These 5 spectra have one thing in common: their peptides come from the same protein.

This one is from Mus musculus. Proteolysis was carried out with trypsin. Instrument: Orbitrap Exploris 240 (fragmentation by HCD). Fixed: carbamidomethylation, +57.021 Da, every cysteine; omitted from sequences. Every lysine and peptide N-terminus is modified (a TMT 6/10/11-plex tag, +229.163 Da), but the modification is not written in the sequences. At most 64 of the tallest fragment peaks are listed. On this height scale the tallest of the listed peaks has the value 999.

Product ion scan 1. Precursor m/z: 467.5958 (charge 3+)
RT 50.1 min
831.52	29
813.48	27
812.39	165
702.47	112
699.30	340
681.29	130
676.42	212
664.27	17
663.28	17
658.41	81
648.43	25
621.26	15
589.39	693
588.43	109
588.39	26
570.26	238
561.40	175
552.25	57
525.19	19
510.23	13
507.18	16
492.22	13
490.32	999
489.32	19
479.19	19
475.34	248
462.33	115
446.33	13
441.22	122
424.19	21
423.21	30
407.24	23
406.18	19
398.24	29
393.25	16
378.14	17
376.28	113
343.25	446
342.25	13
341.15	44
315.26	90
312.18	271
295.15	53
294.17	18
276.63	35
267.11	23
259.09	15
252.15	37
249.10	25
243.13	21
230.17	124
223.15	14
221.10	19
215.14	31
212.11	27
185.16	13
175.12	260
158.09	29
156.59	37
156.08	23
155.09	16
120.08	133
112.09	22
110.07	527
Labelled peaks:
m/z 490.32: b2
m/z 589.39: b3
m/z 110.07: H immonium
m/z 343.25: b1
m/z 699.30: y5
m/z 312.18: y2
m/z 175.12: y1
m/z 570.26: y4
m/z 561.40: a3
m/z 812.39: y6
m/z 120.08: F immonium
m/z 681.29: y5-H2O
m/z 230.17: whole tag
m/z 441.22: y3
m/z 462.33: a2
m/z 702.47: b4
m/z 315.26: a1
m/z 552.25: y4-H2O
m/z 295.15: y2-NH3
m/z 341.15: y5-H2O^2
m/z 156.59: y2^2
m/z 276.63: y4-H2O^2
m/z 215.14: int LE-CO
m/z 423.21: y3-H2O
m/z 158.09: y1-NH3
m/z 831.52: b5
m/z 212.11: y3-H2O^2
m/z 249.10: int EH-H2O
m/z 267.11: int EH
m/z 112.09: R-NH3 immonium
m/z 424.19: y3-NH3
m/z 243.13: int LE
m/z 525.19: int EEEH
m/z 294.17: y2-H2O
m/z 259.09: int EE
Match: LFVLEEEHR
Conf.: very high, 99%
Lower-ranked matches: none

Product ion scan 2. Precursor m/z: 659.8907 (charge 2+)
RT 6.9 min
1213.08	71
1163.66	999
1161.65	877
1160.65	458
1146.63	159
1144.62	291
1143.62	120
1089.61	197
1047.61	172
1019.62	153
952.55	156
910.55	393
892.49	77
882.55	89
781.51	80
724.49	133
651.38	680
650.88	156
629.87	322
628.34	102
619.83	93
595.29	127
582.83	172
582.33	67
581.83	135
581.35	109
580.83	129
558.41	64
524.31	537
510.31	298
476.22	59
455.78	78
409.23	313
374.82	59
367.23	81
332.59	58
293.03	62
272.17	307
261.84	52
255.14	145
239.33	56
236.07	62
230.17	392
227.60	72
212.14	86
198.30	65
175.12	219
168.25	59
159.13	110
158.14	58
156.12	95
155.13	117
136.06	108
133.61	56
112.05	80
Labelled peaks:
m/z 651.38: precursor-NH3^2
m/z 524.31: b5^2
m/z 910.55: b4
m/z 230.17: whole tag
m/z 409.23: y3
m/z 272.17: y2
m/z 175.12: y1
m/z 1047.61: b5
m/z 650.88: precursor-H2O^2
m/z 952.55: y6
m/z 1019.62: a5
m/z 255.14: y2-NH3
m/z 724.49: b2
m/z 595.29: y5
m/z 882.55: a4
m/z 367.23: b1
m/z 781.51: b3
m/z 455.78: b4^2
Match: HKGEHPR
Conf.: very high, 99%
Lower-ranked matches: none

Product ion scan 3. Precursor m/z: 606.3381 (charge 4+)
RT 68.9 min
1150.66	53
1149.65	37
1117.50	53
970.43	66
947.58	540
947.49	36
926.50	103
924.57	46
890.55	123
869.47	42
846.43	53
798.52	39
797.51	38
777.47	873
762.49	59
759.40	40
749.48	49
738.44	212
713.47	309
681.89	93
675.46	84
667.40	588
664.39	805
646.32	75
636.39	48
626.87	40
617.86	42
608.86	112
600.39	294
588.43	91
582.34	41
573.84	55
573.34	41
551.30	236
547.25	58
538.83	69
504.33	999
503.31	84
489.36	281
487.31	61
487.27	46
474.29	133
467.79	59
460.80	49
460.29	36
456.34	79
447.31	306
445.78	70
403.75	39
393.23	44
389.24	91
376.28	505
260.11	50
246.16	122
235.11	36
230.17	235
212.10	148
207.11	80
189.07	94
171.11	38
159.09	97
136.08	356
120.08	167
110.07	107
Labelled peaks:
m/z 230.17: whole tag
m/z 738.44: b12^2
m/z 120.08: F immonium
m/z 246.16: y2
m/z 608.86: b10-H2O^2
m/z 110.07: H immonium
m/z 681.89: b11^2
m/z 503.31: b7^2
m/z 456.34: b2
m/z 646.32: y6
m/z 538.83: b8^2
m/z 467.79: b6^2
m/z 547.25: y5
m/z 573.84: b9-H2O^2+i
m/z 846.43: y8
m/z 617.86: b10^2
m/z 573.34: b9-H2O^2
m/z 582.34: b9^2
m/z 759.40: y7
m/z 798.52: b5+i
m/z 797.51: b5
Match: LIPPFHAASAQLTSLVDADAR
Conf.: very high, 99%
Lower-ranked matches: none
Likely interfering peptide: YSALIIGMAYGAK, 3+, precursor 606.02. Ions: y1 376.28, y2 447.31, y3 504.33, b3 551.30, b4 664.39, y4 667.40, b5 777.47, y6 869.47, b6 890.55, y7 926.50, b7 947.58, b9 1149.65

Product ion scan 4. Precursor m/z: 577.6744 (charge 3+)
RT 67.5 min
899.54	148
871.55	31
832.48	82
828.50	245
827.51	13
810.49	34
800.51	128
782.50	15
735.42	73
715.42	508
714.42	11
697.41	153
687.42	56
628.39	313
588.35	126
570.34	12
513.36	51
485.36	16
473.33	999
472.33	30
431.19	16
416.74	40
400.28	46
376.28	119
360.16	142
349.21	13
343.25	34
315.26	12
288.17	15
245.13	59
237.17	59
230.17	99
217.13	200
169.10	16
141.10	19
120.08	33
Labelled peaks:
m/z 473.33: y2
m/z 715.42: b5
m/z 628.39: b4
m/z 828.50: b6
m/z 217.13: int PF-CO
m/z 697.41: b5-H2O
m/z 899.54: b7
m/z 360.16: int PFD
m/z 800.51: a6
m/z 588.35: y3
m/z 376.28: y1
m/z 230.17: whole tag
m/z 832.48: y5
m/z 735.42: y4
m/z 245.13: int PF
m/z 237.17: y2^2
m/z 687.42: a5
m/z 513.36: b3
m/z 400.28: b2
m/z 416.74: y5^2
m/z 810.49: b6-H2O
m/z 343.25: b1
m/z 120.08: F immonium
m/z 871.55: a7
m/z 141.10: int AP-CO
m/z 485.36: a3
m/z 169.10: int AP
m/z 431.19: int APFD
m/z 570.34: y3-H2O
m/z 315.26: a1
Match: LGLDSLAPFDPK
Conf.: very high, 99%
Lower-ranked matches: none

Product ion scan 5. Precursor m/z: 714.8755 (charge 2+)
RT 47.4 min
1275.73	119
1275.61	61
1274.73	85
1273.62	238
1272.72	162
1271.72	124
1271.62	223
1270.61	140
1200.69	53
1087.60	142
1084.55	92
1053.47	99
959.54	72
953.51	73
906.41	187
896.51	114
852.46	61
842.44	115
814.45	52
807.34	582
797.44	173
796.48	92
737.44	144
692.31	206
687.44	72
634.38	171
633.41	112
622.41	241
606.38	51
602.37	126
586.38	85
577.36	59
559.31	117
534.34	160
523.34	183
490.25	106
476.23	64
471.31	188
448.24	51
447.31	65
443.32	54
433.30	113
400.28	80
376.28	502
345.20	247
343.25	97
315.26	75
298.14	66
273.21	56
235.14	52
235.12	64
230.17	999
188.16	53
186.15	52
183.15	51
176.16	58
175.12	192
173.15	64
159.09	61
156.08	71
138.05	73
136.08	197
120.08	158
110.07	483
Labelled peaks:
m/z 230.17: whole tag
m/z 807.34: b5
m/z 376.28: y1
m/z 345.20: b1
m/z 622.41: y3
m/z 692.31: b4
m/z 906.41: b6
m/z 523.34: y2
m/z 120.08: F immonium
m/z 737.44: y4
m/z 1053.47: b7
m/z 1084.55: y7
m/z 953.51: y6
m/z 852.46: y5
m/z 448.24: a2
Match: DMTDDVFK
Conf.: very high, 99%
Lower-ranked matches: none

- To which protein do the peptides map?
  Formimidoyltransferase-cyclodeaminase (Ftcd, Q91XD4).

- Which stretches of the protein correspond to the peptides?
  HKGEHPR (78-84), LFVLEEEHR (291-299), LGLDSLAPFDPK (307-318), LIPPFHAASAQLTSLVDADAR (394-414), DMTDDVFK (504-511).

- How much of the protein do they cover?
  11% coverage, from 57 of 541 residues.